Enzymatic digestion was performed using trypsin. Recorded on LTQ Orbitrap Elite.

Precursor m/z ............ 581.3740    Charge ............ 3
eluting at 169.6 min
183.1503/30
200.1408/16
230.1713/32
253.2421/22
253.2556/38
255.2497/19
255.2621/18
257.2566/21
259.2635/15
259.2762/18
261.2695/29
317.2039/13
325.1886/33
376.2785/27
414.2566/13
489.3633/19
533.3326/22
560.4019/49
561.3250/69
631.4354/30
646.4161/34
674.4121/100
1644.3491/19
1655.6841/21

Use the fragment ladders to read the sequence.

The precursor ion (m/z 581.3740, charge 3+) has a neutral mass of 1741.100 Da.

y series, C-terminal residue first, counted from water plus a proton (19.018):
y1 376.2785: +357.2607 = K(+229.16)
y2 489.3633: +113.0848 = L/I
y3 560.4019: +71.0386 = A
y4 631.4354: +71.0335 = A
From the end of the y ladder to the whole peptide (MH+): 1110.67 = a gap (residues unknown)

From the N-terminus, the b series, with one proton (1.007) as its origin:
b1 317.2039: +316.1966 = S with the terminal +229.16
b2 414.2566: +97.0527 = P
b3 561.3250: +147.0684 = F
b4 674.4121: +113.0871 = L/I

From b 674.4121, y 631.4354 and the neutral mass: 437.27 = a gap (residues unknown)

Putting the steps together: [+229.1629]-SPFL<437.27>AALK[+229.1629]. This is not a full sequence. Read L as L or I.

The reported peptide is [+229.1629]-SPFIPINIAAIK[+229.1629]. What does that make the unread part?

The gap of 437.27 is PINI, calculated 437.264.
The whole peptide comes to 1741.091 Da, against 1741.100 measured.

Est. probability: 99%
What each peak is:
230.1713,whole tag
317.2039,b1
325.1886,int(PIN)
376.2785,y1
414.2566,b2
489.3633,y2
533.3326,a3
560.4019,y3
561.3250,b3
631.4354,y4
646.4161,a4
674.4121,b4